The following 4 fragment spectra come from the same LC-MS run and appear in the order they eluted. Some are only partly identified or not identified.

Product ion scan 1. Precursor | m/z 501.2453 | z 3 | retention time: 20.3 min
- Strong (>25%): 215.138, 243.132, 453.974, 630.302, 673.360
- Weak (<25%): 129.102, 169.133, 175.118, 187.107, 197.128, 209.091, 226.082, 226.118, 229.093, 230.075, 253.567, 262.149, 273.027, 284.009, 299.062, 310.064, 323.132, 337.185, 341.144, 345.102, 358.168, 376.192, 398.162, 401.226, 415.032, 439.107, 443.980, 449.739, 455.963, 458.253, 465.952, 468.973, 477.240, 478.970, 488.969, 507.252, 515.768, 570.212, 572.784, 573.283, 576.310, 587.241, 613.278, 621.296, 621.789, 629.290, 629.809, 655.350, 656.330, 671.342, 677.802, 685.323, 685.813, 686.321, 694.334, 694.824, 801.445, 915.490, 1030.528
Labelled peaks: internal-PV-CO 169.133 | y1 175.118 | internal-PV 197.128 | a2 215.138 | internal-N(deam)N 230.075 | b2 243.132 | y2 262.149 | y6++ 337.185 | internal-N(deam)ND 345.102 | b3 358.168 | y3 376.192 | y7++ 401.226 | y8-NH3++ 449.739 | y8++ 458.253 | y4 477.240 | y9-NH3++ 507.252 | y9++ 515.768 | b5-NH3 570.212 | y10++ 572.784 | y5 576.310 | b5 587.241 | y11-H2O++ 621.296 | y11-NH3++ 621.789 | y11++ 630.302 | y6-H2O 655.350 | y6-NH3 656.330 | y6 673.360 | y12-H2O++ 685.813 | y12-NH3++ 686.321 | y12++ 694.824 | y7 801.445 | y8 915.490 | y9 1030.528
Hits:
* LEN(deam)NDNKPVTNSR, probability 60%
* LENN(deam)DNKPVTNSR, probability 35%
The peaks do not settle the modification site.

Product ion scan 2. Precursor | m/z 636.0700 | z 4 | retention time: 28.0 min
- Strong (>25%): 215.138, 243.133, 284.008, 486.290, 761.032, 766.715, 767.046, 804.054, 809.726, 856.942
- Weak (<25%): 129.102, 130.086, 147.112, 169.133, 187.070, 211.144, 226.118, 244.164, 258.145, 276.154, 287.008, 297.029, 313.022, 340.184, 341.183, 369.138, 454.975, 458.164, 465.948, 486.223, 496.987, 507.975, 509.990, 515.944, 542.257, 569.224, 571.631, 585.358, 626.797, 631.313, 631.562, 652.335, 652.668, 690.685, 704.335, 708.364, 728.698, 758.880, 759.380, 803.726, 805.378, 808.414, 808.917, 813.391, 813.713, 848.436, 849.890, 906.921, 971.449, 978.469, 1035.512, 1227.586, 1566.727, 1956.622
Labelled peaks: y1-H2O 129.102 | y1-NH3 130.086 | y1 147.112 | internal-PL 211.144 | a2 215.138 | b2 243.133 | y2-H2O 258.145 | y2 276.154 | internal-PLE 340.184 | internal-NNDN 458.164 | y4 486.290 | y15+++ 571.631 | y5 585.358 | precursor-H2O++++ 631.313 | precursor-NH3++++ 631.562 | y18+++ 690.685 | y12++ 708.364 | y19+++ 728.698 | y13++ 758.880 | y13++ isotope 759.380 | y20+++ 766.715 | y20+++ isotope 767.046 | y14++ 808.414 | y14++ isotope 808.917 | y21+++ 809.726 | y15++ 856.942
Hits:
* LENNDNKPVTNSRDTQEVPLEK with an M+1 precursor, probability 90%
Stretches of unproven order: D5-K7, N11-E17, P19-L20

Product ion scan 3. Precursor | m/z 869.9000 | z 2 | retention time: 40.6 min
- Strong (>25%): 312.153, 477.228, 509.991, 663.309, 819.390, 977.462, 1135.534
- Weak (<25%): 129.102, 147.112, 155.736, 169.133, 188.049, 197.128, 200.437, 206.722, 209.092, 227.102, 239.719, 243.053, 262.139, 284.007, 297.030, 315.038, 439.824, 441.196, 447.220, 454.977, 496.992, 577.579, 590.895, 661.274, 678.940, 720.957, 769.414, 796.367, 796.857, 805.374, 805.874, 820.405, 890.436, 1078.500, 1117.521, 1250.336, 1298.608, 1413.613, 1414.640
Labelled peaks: y1-H2O 129.102 | y1 147.112 | internal-PV-CO 169.133 | internal-PV 197.128 | b2-H2O 209.092 | b2 227.102 | y2 262.139 | internal-PVD 312.153 | b4 441.196 | y4 477.228 | b6 661.274 | y5 663.309 | y15-H2O++ 796.367 | y15-NH3++ 796.857 | y15++ 805.374 | y15++ isotope 805.874 | y7 819.390 | y8 890.436 | y9 977.462 | y10 1078.500 | y11-H2O 1117.521 | y11 1135.534 | y12 1298.608 | y13 1413.613
Hits:
* (ac)-SPVDYGTSAGVWSQDK, probability 99%
Stretches of unproven order: G10-V11, S13-Q14

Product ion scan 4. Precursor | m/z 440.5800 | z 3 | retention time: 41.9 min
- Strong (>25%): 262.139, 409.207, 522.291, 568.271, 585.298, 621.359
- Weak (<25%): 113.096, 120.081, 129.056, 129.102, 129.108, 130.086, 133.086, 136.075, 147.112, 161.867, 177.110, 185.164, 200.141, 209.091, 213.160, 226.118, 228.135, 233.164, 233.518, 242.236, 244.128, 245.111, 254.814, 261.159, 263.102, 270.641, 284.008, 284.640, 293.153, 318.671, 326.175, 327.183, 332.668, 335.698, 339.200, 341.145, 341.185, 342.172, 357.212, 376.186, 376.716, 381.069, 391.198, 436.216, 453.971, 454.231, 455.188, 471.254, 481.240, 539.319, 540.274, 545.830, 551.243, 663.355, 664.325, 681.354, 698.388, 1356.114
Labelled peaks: imm. F 120.081 | y1-H2O 129.102 | y1-NH3 130.086 | y1 147.112 | internal-LV-CO 185.164 | internal-LN-CO 200.141 | internal-LV 213.160 | b2-H2O 226.118 | internal-LN 228.135 | internal-LF-CO 233.164 | b2 244.128 | y2-NH3 245.111 | internal-LF 261.159 | y2 262.139 | internal-FD 263.102 | b5-NH3++ 284.640 | b5++ 293.153 | b3-H2O 339.200 | b6-NH3++ 341.185 | b3 357.212 | internal-LFD 376.186 | y3-H2O 391.198 | y3 409.207 | b4-NH3 454.231 | b4 471.254 | y4 522.291 | b5-NH3 568.271 | b5 585.298 | y5 621.359 | b6-NH3 681.354 | b6 698.388
Hits:
* DKLNNLVLFDK with an M+1 precursor, probability 90%
Stretches of unproven order: D1-K2

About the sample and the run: Derived from Homo sapiens. Enzyme used for proteolysis: trypsin. For these spectra the fragmentation method was HCD.